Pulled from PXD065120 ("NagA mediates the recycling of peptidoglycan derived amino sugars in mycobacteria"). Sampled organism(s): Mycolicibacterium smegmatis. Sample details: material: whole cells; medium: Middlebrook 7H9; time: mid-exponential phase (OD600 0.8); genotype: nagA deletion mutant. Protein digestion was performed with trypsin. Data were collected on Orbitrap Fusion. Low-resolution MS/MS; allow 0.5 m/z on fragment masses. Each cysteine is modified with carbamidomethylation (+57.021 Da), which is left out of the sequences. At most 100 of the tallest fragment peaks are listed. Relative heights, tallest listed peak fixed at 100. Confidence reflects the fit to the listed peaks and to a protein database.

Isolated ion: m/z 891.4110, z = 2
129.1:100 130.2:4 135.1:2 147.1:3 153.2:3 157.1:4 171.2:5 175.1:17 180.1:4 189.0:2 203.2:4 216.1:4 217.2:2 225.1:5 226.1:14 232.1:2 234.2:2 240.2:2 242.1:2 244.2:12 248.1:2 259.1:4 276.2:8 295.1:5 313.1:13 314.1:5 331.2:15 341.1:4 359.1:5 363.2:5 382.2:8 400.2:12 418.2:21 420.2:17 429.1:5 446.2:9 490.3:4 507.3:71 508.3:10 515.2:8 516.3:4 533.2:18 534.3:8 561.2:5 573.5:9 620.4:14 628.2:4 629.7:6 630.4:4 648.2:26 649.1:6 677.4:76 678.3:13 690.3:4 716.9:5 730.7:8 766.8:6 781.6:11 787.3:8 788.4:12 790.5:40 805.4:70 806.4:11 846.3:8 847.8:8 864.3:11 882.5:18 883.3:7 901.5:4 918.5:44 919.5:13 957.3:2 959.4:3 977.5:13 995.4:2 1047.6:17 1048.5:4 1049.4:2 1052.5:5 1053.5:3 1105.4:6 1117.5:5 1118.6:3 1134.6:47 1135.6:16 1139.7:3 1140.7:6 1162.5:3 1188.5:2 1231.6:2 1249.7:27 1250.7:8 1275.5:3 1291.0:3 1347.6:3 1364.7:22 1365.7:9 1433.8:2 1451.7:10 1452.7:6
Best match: SDKSDDSEIQGISGSTR (99%)
PTMs: none; Chemical formula: C69H116N22O33; Monoisotopic mass: 1780.8075 Da; Precursor error: -0.0 ppm; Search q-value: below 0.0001; From protein: Ribonuclease E (rne, A0R152); Protein positions: 330-346; Measured neutral mass: 1780.807 Da; Order taken from the database: S1-D2, T16-R17
Identified fragments: [(677.4, "y7"), (507.3, "y5"), (805.4, "y8"), (1134.6, "y11"), (918.5, "y9"), (790.5, "y15^2"), (1249.7, "y12"), (648.2, "b6"), (1364.7, "y13"), (418.2, "b4"), (533.2, "b5"), (882.5, "p-H2O^2"), (175.1, "y1 or a2"), (420.2, "y4"), (1047.6, "y10"), (1135.6, "y11 iso1"), (331.2, "b3"), (620.4, "y6"), (313.1, "b3-H2O"), (919.5, "y9 iso1"), (678.3, "y7 iso1"), (977.5, "b9"), (788.4, "y8-NH3"), (400.2, "b4-H2O"), (806.4, "y8 iso1"), (781.6, "y15-H2O^2"), (864.3, "b8"), (1451.7, "y14"), (508.3, "y5 iso1"), (1365.7, "y13 iso1"), (1250.7, "y12 iso1"), (276.2, "y2"), (534.3, "b5 iso1"), (787.3, "y8-H2O"), (846.3, "b8-H2O"), (515.2, "b5-H2O"), (649.1, "b6 iso1"), (1105.4, "b10"), (1452.7, "y14 iso1"), (363.2, "y3"), (1117.5, "y11-NH3"), (901.5, "y9-NH3"), (203.2, "b2"), (1048.5, "y10 iso1"), (259.1, "y2-NH3"), (157.1, "y1-H2O"), (490.3, "y5-NH3"), (959.4, "b9-H2O"), (1118.6, "y11-NH3 iso1"), (1275.5, "b12"), (1162.5, "b11"), (1347.6, "y13-NH3"), (1231.6, "y12-H2O")]